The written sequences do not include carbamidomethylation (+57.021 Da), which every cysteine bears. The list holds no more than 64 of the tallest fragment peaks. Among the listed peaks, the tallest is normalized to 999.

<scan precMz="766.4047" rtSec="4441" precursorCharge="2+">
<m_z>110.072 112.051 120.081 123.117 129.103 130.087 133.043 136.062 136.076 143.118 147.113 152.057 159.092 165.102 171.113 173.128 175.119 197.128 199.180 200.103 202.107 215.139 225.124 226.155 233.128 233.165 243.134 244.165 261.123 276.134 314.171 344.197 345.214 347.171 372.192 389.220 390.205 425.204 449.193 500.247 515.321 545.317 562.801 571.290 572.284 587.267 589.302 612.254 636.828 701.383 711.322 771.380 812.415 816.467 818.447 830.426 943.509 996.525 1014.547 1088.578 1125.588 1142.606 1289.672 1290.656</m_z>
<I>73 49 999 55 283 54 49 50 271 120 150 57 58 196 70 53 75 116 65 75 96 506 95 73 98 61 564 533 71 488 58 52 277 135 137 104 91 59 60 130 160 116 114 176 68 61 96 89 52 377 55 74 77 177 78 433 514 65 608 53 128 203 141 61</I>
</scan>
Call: ELFQALEGEGLTPK
Est. probability: 99%
PTMs: none
Formula: C69H110N16O23
Bonds covered: 10 of 13
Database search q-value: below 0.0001
Measured neutral mass: 1530.795 Da
Residues whose order the peaks leave open: E1-L2, G8-E9, G10-L11
Fragment annotation:
120.081	F immonium
129.103	y(1)-H2O
130.087	y(1)-NH3
143.118	int GL-CO
147.113	y(1)
171.113	int GL
200.103	int QA
215.139	a(2)
225.124	b(2)-H2O
226.155	y(2)-H2O
243.134	b(2)
244.165	y(2)
276.134	int FQ
314.171	int ALE
345.214	y(3)
347.171	int FQA
372.192	b(3)-H2O
389.220	int LFQ
390.205	b(3)
500.247	b(4)-H2O
515.321	y(5)
562.801	y(11)-H2O++
571.290	b(5)-H2O
589.302	b(5)
636.828	y(12)-NH3++
701.383	y(7)
812.415	y(8)-H2O
830.426	y(8)
943.509	y(9)
1014.547	y(10)
1125.588	y(11)-NH3
1142.606	y(11)
1289.672	y(12)

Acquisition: The biological material was derived from Ectocarpus siliculosus. Recorded for this sample: strain: Ec32; material: histones from isolated nuclei; extract: acid-extracted histones, SDS-PAGE gel band, protease digest. The digestion used trypsin. Tandem mass spectra were obtained on Q Exactive HF-X by means of HCD fragmentation.